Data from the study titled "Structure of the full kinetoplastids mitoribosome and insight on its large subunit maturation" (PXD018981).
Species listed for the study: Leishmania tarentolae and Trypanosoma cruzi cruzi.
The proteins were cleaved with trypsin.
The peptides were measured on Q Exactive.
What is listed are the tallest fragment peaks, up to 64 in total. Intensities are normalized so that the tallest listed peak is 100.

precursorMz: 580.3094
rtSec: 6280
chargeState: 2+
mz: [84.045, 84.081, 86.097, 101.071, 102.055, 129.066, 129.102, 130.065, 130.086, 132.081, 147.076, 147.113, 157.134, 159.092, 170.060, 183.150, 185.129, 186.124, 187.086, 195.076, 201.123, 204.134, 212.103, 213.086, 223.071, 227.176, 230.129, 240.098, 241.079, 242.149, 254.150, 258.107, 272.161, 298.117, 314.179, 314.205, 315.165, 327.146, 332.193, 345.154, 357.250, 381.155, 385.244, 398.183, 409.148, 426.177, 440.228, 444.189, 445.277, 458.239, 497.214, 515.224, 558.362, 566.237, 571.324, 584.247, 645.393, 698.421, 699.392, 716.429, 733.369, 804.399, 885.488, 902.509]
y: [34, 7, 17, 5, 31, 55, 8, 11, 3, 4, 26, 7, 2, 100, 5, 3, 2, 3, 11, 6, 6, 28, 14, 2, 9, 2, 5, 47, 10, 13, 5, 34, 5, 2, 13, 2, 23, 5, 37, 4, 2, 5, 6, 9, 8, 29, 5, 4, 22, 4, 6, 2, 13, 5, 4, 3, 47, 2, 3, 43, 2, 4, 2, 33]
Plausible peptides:
1. EQWASLIQGK: 99%
Molecular formula: C52H82N14O16
Calculated mass: 1158.6033 Da
Error: +0.8 ppm
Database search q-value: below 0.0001
From protein: Uncharacterized protein (LtaPh_1612200, A0A640KCQ4)
Location: 837-846
Species: Leishmania tarentolae
Measured neutral mass: 1158.604 Da
Explained peaks: 84.045 imm(E-H2O), 84.081 imm(K-NH3), 86.097 imm(L/I), 101.071 imm(Q), 102.055 a1+, 129.102 y1-H2O+, 130.086 y1-NH3+, 147.113 y1+, 159.092 imm(W), 186.124 y2-H2O+, 201.123 int(SL), 204.134 y2+, 227.176 int(LI), 240.098 b2-H2O+, 241.079 b2-NH3+, 242.149 int(IQ), 254.150 int(ASL-H2O), 258.107 b2+, 272.161 int(ASL), 314.179 y3-H2O+, 314.205 int(SLI), 315.165 y3-NH3+, 327.146 int(WAS-H2O), 332.193 y3+, 345.154 int(WAS), 385.244 int(ASLI), 426.177 b3-H2O+, 444.189 b3+, 445.277 y4+, 458.239 int(WASL), 497.214 b4-H2O+, 515.224 b4+, 558.362 y5+, 584.247 b5-H2O+, 645.393 y6+, 698.421 y7-H2O+, 716.429 y7+, 885.488 y8-NH3+, 902.509 y8+